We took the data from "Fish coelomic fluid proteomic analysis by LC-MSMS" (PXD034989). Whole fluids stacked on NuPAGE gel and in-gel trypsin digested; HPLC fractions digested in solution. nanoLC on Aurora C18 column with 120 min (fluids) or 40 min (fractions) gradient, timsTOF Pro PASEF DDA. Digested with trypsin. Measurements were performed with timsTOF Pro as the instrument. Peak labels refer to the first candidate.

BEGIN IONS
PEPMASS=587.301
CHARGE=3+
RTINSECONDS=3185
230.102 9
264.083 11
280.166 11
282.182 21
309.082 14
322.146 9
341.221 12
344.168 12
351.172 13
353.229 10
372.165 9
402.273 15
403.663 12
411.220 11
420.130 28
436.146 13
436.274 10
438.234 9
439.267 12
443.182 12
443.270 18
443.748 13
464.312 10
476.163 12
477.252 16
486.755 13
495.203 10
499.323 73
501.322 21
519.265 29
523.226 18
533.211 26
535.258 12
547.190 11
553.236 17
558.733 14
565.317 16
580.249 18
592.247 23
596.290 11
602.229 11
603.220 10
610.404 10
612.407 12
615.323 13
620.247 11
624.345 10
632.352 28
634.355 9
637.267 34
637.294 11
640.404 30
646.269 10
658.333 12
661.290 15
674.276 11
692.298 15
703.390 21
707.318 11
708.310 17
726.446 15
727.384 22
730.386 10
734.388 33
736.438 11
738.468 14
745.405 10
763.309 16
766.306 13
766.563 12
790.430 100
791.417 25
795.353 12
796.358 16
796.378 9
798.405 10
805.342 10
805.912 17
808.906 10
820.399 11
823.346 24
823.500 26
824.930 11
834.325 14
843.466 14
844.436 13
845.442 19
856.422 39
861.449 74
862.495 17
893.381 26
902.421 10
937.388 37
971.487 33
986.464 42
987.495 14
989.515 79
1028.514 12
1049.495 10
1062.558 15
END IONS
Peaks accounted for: [(402.27, "y4"), (499.32, "y5 +P"), (612.41, "y6 +I"), (726.45, "y7 +N"), (823.50, "y8 +P"), (443.18, "b4"), (580.25, "b5 +H"), (637.27, "b6 +G"), (823.35, "b7 +W"), (937.39, "b8 +N"), (805.34, "b7-H2O"), (403.66, "b7-NH3²⁺"), (795.35, "a7")]
Peptide call: NDVNHGWNPNIPAIAK (0.99)
Modified residues: none
Calculated monoisotopic mass: 1758.8802 Da
Stretches of unproven order: N1-N4, A13-K16